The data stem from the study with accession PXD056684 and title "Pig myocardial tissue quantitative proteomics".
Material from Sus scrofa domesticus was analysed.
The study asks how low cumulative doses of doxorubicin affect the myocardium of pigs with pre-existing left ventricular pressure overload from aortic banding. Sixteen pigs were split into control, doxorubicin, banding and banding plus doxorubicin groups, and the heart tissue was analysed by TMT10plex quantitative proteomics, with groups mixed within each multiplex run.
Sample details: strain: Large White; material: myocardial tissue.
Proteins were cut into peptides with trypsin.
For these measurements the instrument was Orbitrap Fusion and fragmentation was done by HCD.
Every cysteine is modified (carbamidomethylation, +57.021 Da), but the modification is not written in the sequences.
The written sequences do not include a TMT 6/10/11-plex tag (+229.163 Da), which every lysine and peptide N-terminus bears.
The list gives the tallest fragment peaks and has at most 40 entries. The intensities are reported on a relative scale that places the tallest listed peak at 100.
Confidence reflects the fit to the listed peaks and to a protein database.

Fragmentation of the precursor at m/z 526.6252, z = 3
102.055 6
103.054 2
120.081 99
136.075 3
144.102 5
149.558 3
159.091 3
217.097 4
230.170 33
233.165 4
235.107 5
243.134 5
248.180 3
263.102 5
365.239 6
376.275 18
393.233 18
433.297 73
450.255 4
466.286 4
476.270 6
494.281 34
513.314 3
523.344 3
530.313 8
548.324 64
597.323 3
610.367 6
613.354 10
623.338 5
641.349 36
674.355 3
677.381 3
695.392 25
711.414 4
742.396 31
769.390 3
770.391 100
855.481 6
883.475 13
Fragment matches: y1 +K 376.275 | y2 +G 433.297 | y3 +D 548.324 | y4 +F 695.392 | b1 +Y 393.233 | b2 +T 494.281 | b3 +F 641.349 | b4 +E 770.391 | b5 +I 883.475 | y3-H2O 530.313 | y4-H2O 677.381 | b2-H2O 476.270 | b3-H2O 623.338 | a1 365.239 | a2 466.286 | a3 613.354 | a4 742.396 | a5 855.481 | internal-FD-CO 235.107 | internal-EI 243.134 | internal-FD 263.102 | immonium E 102.055 | immonium F 120.081 | immonium Y 136.075 | whole tag 230.170
ID: YTFEIFDGK (confident)
Elemental formula: C70[13C]8H114N12[15N]2O20
Precursor error: -0.3 ppm
Backbone bonds with an ion: 8 of 8
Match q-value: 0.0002
Precursor neutral mass: 1576.854 Da
Order taken from the database: none